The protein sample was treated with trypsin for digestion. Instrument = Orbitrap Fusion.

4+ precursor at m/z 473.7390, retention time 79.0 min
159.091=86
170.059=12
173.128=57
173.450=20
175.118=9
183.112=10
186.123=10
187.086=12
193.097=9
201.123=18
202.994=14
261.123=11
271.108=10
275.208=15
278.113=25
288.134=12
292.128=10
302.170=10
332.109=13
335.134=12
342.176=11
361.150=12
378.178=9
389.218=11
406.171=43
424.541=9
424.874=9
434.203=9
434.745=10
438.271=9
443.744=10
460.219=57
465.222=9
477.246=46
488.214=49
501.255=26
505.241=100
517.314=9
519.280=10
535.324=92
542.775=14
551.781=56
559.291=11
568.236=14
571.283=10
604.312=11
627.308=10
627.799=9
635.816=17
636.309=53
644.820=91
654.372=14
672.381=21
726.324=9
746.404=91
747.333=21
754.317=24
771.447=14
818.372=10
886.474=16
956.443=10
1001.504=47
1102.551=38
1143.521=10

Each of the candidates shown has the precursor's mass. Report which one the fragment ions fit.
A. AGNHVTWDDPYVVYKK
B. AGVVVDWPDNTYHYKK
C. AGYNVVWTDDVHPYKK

AGYNVVWTDDVHPYKK, candidate C. Tally of matched b and y ions: 2 for A, 3 for B and 16 for C.

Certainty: near certain, 99%
What each peak is: imm W (159.091), int PY (261.123), y2 (275.208), int YN (278.113), int WT (288.134), b3 (292.128), int TDD (332.109), int GYN (335.134), a4 (378.178), int PYK (389.218), b4 (406.171), int GYNV (434.203), y3 (438.271), y7^2+ (443.744), a5 (477.246), b5-NH3 (488.214), y8^2+ (501.255), b5 (505.241), y4-H2O (517.314), y4 (535.324), y9-H2O^2+ (542.775), y9^2+ (551.781), b6 (604.312), y10-H2O^2+ (635.816), y10-NH3^2+ (636.309), y10^2+ (644.820), y5 (672.381), y6 (771.447), y7 (886.474), y8 (1001.504), y9 (1102.551)